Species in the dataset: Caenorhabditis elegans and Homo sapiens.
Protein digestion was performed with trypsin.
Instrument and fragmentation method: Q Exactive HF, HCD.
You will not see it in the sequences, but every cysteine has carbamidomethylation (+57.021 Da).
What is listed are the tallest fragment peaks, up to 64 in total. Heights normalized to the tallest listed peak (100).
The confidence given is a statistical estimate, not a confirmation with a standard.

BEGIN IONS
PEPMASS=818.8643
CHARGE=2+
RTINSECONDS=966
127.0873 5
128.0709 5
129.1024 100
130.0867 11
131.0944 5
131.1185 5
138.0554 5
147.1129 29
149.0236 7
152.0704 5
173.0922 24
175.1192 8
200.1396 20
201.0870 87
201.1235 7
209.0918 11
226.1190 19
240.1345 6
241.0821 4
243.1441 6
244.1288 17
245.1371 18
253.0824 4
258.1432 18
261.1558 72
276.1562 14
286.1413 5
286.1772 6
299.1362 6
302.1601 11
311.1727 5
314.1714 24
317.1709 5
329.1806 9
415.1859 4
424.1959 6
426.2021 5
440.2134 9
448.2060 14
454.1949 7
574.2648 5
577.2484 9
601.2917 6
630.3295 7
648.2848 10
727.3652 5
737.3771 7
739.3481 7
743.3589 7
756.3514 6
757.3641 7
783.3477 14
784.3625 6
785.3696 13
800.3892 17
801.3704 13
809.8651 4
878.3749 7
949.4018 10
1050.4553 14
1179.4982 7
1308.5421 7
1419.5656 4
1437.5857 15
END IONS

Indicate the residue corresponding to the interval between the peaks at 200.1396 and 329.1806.
Between the peaks lies a gap of 129.0410, matching glutamate (E), for which the residue mass is 129.0426.

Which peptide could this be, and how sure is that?
AKEEETATEAEGDEK (confident, 99%)

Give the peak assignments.
y1 +K: 147.11
y2 +E: 276.16
y4 +GD: 448.21
y5 +E: 577.25
y6 +A: 648.28
y8 +TE: 878.37
y9 +A: 949.40
y10 +T: 1050.46
y11 +E: 1179.50
y12 +E: 1308.54
y13 +E: 1437.59
y14^2 +K: 783.35
b2 +AK: 200.14
b3 +E: 329.18
y1-H2O: 129.10
y1-NH3: 130.09
y2-H2O: 258.14
y13-H2O: 1419.57
b3-H2O: 311.17
b4-H2O: 440.21
prec-H2O^2: 809.87

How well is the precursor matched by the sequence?
That is an error of +1.8 ppm, since the calculated m/z is 818.8629.

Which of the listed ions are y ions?
y1, y2, y4, y5, y6, y8, y9, y10, y11, y12, y13 and y14.